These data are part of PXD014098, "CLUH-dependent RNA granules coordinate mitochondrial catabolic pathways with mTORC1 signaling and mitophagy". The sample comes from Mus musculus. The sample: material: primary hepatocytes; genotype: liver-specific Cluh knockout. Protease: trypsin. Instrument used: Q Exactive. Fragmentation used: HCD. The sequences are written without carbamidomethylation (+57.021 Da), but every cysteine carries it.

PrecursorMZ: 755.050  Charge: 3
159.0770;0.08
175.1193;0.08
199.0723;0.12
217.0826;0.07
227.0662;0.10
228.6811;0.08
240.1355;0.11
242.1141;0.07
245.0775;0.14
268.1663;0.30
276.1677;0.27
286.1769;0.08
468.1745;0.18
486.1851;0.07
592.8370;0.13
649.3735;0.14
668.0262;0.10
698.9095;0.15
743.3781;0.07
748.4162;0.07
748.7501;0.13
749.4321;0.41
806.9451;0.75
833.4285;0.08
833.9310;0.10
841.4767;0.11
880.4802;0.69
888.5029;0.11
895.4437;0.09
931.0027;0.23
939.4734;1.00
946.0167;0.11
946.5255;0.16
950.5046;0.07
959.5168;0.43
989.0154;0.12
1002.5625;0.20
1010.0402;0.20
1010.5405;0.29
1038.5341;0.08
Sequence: EDTGTFDTVLWAIGRVPETR
Assignment confidence: near certain, 99%
PTMs: none | Calculated mass: 2262.1281 Da | Matched intensity: 55% | Measured neutral mass: 2262.128 Da
Peak identities:
175.1193 → y1 +R
276.1677 → y2 +T
592.8370 → y10(2+)
649.3735 → y11(2+) +L
698.9095 → y12(2+) +V
749.4321 → y13(2+) +T
806.9451 → y14(2+) +D
880.4802 → y15(2+) +F
931.0027 → y16(2+) +T
959.5168 → y17(2+) +G
1010.0402 → y18(2+) +T
245.0775 → b2 +ED
950.5046 → y17-H2O(2+)
227.0662 → b2-H2O
486.1851 → b5-H2O
217.0826 → a2
159.0770 → int TG
1010.5405 → y18(2+) isotope